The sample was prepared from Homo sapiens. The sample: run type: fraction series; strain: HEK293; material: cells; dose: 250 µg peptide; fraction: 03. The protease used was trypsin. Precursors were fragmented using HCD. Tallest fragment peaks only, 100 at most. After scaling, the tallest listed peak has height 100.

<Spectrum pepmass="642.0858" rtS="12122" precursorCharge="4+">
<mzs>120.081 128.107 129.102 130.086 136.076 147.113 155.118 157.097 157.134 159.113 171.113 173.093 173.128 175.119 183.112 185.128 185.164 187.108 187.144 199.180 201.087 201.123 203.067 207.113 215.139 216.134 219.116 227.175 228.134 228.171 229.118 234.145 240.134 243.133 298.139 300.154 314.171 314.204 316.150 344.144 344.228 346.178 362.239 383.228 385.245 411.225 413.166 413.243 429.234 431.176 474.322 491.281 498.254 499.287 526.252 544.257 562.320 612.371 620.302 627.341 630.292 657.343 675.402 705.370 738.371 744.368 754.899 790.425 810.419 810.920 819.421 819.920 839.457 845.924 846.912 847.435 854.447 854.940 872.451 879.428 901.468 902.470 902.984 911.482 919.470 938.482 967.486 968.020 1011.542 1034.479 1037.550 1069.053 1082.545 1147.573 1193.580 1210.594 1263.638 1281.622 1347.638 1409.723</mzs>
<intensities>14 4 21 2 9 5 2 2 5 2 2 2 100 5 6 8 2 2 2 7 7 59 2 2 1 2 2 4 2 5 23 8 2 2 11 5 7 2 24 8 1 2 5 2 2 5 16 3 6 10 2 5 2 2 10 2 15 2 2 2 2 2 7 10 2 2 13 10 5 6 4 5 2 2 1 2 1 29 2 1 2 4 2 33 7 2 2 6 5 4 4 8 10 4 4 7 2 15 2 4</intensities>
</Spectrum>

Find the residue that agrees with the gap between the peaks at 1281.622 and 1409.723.
Subtraction gives 128.101, which matches the residue mass of lysine (K) (128.095).

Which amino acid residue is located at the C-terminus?
Lysine, symbol K.

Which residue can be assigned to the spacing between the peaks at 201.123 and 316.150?
The step is 115.027; aspartate (D) has residue mass 115.027 and matches it.

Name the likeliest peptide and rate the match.
- SLDLDSIIAEVKAQYEDIAQ(deam)KSK | confident, 99%

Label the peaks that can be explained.
147.113 y1 +K
234.145 y2 +S
362.239 y3 +K
491.281 y4 +Q(deam)
562.320 y5 +A
675.402 y6 +I
790.425 y7 +D
919.470 y8 +E
1210.594 y10 +QY
1281.622 y11 +A
1409.723 y12 +K
705.370 y12^2
754.899 y13^2 +V
819.421 y14^2 +E
854.940 y15^2 +A
911.482 y16^2 +I
968.020 y17^2 +I
1011.542 y18^2 +S
1069.053 y19^2 +D
201.123 b2 +SL
316.150 b3 +D
429.234 b4 +L
544.257 b5 +D
129.102 y1-18
130.086 y1-17
216.134 y2-18
344.228 y3-18
901.468 y8-18
810.419 y14-18^2
902.470 y16-18^2
183.112 b2-18
298.139 b3-18
411.225 b4-18
526.252 b5-18
839.457 b8-18
173.128 a2
157.134 internal IA-28
173.093 internal AE-28
185.128 internal IA
199.180 internal II-28
201.087 internal AE
203.067 internal DS
227.175 internal II
228.171 internal VK
229.118 internal LD
300.154 internal AEV
314.171 internal IAE
314.204 internal SII
344.144 internal DLD
385.245 internal SIIA
431.176 internal DLDS
136.076 immonium Y
810.920 y14-18^2 13C
819.920 y14^2 13C

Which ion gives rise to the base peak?
m/z 173.128 represents a2, namely the first 2 residues (SL), charge 1+, minus CO.

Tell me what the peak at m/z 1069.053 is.
The m/z 1069.053 peak is y19^2, meaning the last 19 residues (DSIIAEVKAQYEDIAQKSK), charge 2+.

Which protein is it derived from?
Keratin, type II cytoskeletal 1 (KRT1, P04264), residues 344 to 366.